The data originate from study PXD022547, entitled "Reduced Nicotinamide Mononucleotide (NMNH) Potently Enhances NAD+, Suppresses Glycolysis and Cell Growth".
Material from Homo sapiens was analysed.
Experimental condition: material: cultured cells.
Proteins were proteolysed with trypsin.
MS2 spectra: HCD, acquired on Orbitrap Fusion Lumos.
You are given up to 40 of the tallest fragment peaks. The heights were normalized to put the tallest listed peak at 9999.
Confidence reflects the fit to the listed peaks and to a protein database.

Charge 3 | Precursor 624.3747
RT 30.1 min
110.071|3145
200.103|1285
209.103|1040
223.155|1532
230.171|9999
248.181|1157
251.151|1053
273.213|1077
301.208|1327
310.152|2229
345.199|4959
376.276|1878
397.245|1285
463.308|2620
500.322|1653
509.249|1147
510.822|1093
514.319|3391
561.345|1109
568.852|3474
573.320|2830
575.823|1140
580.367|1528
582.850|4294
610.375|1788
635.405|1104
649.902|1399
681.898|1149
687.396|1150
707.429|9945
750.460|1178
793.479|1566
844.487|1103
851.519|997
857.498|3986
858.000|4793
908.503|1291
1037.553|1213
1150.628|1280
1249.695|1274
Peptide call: [TMT6plex]-ATGNPK[TMT6plex]HPFSK[TMT6plex], probability 99%
Modified residues: a TMT 6/10/11-plex tag on the N-terminus, a TMT 6/10/11-plex tag on K6 and a TMT 6/10/11-plex tag on K11
Theoretical neutral mass: 1870.1034 Da
Precursor mass error: -0.6 ppm
Intensity explained: 51%
Protein match: Insulin-degrading enzyme (IDE, P14735)
Position in protein: 207-217
Organism: Homo sapiens
Order not shown by the fragments: T2-N4, P5-K6
Peak labels: cleaved tag 230.171 | y(4) 707.429 | b(7)^2 582.850 | b(6)^2 514.319 | H immonium 110.071 | b(4) 573.320 | y(2) 463.308 | y(1) 376.276 | y(3) 610.375 | y(2)-H2O^2 223.155 | y(7)^2 649.902 | b(1) 301.208 | y(5) 844.487 | a(1) 273.213